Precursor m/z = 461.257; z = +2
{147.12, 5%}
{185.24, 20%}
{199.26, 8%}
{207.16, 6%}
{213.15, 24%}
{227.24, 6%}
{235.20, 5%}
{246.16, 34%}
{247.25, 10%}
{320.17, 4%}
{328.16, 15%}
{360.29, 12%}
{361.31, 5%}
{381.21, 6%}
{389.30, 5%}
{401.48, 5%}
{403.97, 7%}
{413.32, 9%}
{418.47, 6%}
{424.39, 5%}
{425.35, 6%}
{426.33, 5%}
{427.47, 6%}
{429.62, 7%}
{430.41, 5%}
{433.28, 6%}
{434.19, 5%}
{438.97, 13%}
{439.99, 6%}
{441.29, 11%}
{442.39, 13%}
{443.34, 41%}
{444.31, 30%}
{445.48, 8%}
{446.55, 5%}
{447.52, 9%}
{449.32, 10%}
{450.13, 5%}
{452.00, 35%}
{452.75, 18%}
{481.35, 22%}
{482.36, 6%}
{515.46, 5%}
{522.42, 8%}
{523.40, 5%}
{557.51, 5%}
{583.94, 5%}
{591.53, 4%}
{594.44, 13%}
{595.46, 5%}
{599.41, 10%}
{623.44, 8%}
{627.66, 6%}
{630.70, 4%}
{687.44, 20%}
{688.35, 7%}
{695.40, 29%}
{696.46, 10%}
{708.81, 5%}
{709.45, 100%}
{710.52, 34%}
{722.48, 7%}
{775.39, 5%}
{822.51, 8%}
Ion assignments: 147.12 (y1), 185.24 (a2), 213.15 (b2), 328.16 (b3), 413.32 (a4), 424.39 (y3), 441.29 (b4), 452.00 (p-H2O²⁺), 481.35 (y4), 482.36 (y4+i), 594.44 (y5), 595.46 (y5+i), 709.45 (y6), 710.52 (y6+i), 775.39 (b7), 822.51 (y7)
First choice: VLDIGYNK
Confidence: very strong
Not ruled out: none found
Modifications: none
Formula: C42H68N10O13
Monoisotopic mass: 920.4967 Da
Matched intensity: 41%
Backbone bonds with an ion: 6 of 7
Measured neutral mass: 920.499 Da

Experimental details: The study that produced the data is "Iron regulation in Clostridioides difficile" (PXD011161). Species sampled: Clostridioides difficile 050-P50-2011. The study examines how Clostridioides difficile adapts to iron limitation and what role the ferric uptake regulator Fur plays, using transcriptomics, proteomics and metabolomics. Wild type and a fur mutant were grown in minimal medium with low (0.2 µM) or high (15 µM) iron and harvested in exponential phase. Enzymatic digestion was performed using trypsin. Spectra were acquired by CID fragmentation; the instrument was LTQ Orbitrap Elite. The fragment scans are low resolution (about ±0.5 m/z).